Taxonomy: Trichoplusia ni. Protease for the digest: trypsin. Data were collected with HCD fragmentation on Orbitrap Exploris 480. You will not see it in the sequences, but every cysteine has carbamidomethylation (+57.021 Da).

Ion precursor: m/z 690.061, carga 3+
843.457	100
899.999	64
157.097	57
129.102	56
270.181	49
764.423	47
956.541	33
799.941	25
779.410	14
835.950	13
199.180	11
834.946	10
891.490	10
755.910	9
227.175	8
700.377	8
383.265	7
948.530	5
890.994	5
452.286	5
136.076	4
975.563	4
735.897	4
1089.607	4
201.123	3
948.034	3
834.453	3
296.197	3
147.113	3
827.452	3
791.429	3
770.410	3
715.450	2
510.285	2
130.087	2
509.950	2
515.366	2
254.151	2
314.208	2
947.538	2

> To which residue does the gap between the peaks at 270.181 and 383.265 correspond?
It works out to 113.084, which fits leucine or isoleucine (L/I) (residue mass 113.084).

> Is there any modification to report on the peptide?
Yes, report carbamylation on the N-terminus.

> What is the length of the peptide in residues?
Its length is 18 residues.

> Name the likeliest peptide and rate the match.
(carb)-ILLSAPNARNPYAERVIK (very likely, 85%)

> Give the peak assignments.
* 147.113 = y(1)
* 515.366 = y(4)
* 715.450 = y(6)
* 975.563 = y(8)
* 1089.607 = y(9)
* 764.423 = y(13)^2
* 799.941 = y(14)^2
* 843.457 = y(15)^2
* 899.999 = y(16)^2
* 956.541 = y(17)^2
* 157.097 = b(1)
* 270.181 = b(2)
* 383.265 = b(3)
* 130.087 = y(1)-NH3
* 755.910 = y(13)-NH3^2
* 791.429 = y(14)-NH3^2
* 834.453 = y(15)-H2O^2
* 834.946 = y(15)-NH3^2
* 890.994 = y(16)-H2O^2
* 891.490 = y(16)-NH3^2
* 947.538 = y(17)-H2O^2
* 948.034 = y(17)-NH3^2
* 452.286 = b(4)-H2O
* 129.102 = a(1)
* 199.180 = int(LL-CO)
* 201.123 = int(LS)
* 227.175 = int(LL)
* 296.197 = int(LLS-H2O)
* 314.208 = int(LLS)
* 136.076 = Imm-Y
* 948.530 = y(17)-NH3^2 isotope

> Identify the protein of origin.
Protein purity of essence (LOC113494523, A0A7E5VK81), residues 1388 to 1405.